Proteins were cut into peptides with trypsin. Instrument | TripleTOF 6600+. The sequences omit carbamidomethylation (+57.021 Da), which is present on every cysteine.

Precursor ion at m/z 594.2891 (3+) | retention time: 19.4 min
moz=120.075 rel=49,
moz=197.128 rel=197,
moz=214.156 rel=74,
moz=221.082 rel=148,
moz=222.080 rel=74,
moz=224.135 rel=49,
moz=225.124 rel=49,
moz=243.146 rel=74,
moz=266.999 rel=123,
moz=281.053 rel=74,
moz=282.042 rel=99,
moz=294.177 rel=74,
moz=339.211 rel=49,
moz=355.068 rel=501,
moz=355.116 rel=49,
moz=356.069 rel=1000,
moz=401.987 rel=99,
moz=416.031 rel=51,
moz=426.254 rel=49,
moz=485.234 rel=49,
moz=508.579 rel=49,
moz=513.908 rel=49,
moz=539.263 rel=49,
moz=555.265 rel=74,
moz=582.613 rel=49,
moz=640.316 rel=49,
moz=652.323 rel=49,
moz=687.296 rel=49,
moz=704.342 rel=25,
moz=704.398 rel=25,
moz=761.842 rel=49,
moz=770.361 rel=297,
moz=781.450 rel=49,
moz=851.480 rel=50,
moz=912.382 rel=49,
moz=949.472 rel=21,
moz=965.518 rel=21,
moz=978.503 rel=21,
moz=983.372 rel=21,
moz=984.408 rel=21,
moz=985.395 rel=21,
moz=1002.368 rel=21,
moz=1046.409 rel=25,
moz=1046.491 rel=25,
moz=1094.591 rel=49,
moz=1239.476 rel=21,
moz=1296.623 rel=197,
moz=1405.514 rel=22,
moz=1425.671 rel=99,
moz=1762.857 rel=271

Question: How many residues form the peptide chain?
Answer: Length: 15 residues.

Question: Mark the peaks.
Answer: 214.156 -> a2, 224.135 -> b2-H2O, 225.124 -> b2-NH3, 294.177 -> y2, 485.234 -> b4, 513.908 -> y13+++, 539.263 -> y9-NH3++, 687.296 -> b6, 704.342 -> y12-H2O++, 761.842 -> y13-NH3++, 770.361 -> y13++, 851.480 -> y7, 912.382 -> b8-H2O, 965.518 -> y8, 984.408 -> b9-NH3, 1296.623 -> y11, 1425.671 -> y12

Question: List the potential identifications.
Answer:
* QINESDENAMNKIFK [almost certain, 99%]